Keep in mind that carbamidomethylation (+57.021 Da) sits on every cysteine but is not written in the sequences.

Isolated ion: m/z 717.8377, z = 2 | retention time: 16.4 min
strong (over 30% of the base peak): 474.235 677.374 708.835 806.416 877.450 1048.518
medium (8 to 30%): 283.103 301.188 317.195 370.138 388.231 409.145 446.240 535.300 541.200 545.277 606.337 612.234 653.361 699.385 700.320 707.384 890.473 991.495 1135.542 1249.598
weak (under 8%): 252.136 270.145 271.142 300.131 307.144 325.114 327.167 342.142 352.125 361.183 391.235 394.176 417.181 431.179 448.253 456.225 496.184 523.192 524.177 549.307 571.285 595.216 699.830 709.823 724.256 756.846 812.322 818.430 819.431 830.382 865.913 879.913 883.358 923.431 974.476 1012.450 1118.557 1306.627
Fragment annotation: b3-NH3 = 283.103; b3 = 300.131; y3 = 317.195; b4-NH3 = 370.138; y4 = 388.231; y5 = 535.300; b6-NH3 = 541.200; y6 = 606.337; b7-NH3 = 612.234; y7 = 677.374; precursor-H2O²⁺ = 708.835; y8 = 806.416; b9-NH3 = 812.322; y9 = 877.450; b10-NH3 = 883.358; y10-NH3 = 974.476; y10 = 991.495; y11 = 1048.518; y12 = 1135.542; y13 = 1249.598; y14 = 1306.627
Sequences that fit:
1. QGNSGNAEAAFAAAR (confidence 0.99)
PTMs: none
Molecular formula: C58H91N21O22
Calculated monoisotopic mass: 1433.6648 Da
Mass error: -2.7 ppm
Share of listed intensity explained: 58%
Cleavages seen: 12 of 14
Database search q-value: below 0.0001
From protein: TPR domain protein (MXAN_1948, Q1DAY7)
Organism: Myxococcus xanthus
Stretches of unproven order: A13-R15

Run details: The biological material was derived from Myxococcus xanthus DK 1622. Recorded for this sample: strain: DK1622 background; material: cells. For digestion, trypsin was used. Instrument: Orbitrap Exploris 480 (fragmentation by HCD).